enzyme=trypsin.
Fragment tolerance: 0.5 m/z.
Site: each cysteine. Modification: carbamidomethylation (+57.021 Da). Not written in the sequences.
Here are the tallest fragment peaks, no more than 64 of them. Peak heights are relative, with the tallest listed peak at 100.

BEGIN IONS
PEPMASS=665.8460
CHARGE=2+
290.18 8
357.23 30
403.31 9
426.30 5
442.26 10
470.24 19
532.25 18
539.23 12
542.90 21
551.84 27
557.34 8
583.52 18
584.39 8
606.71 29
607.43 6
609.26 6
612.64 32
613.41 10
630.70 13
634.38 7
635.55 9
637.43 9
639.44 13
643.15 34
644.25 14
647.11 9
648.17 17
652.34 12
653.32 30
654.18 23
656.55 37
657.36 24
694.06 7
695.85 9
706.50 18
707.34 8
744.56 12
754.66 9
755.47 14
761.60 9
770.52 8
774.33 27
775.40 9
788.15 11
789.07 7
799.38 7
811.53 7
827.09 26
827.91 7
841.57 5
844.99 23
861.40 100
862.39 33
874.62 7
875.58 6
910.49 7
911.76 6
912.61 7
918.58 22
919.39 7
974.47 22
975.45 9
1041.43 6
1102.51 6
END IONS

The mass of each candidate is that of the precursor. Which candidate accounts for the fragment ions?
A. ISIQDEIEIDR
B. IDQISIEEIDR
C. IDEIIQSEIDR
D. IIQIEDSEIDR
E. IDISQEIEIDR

B
b and y ions with a match: 9 for A, 14 for B, 9 for C, 6 for D and 10 for E.

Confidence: 99%
Identified fragments: 861.40 y7, 656.55 precursor-H2O(2+), 862.39 y7 isotope, 653.32 b6-NH3, 357.23 b3, 551.84 y9(2+), 774.33 y6, 974.47 y8, 470.24 b4, 532.25 y4, 652.34 b6-H2O, 539.23 b5-H2O, 442.26 a4, 775.40 y6 isotope, 403.31 y3, 975.45 y8 isotope, 557.34 b5, 290.18 y2, 799.38 b7, 910.49 b8-H2O, 1102.51 y9, 609.26 y10(2+), 1041.43 b9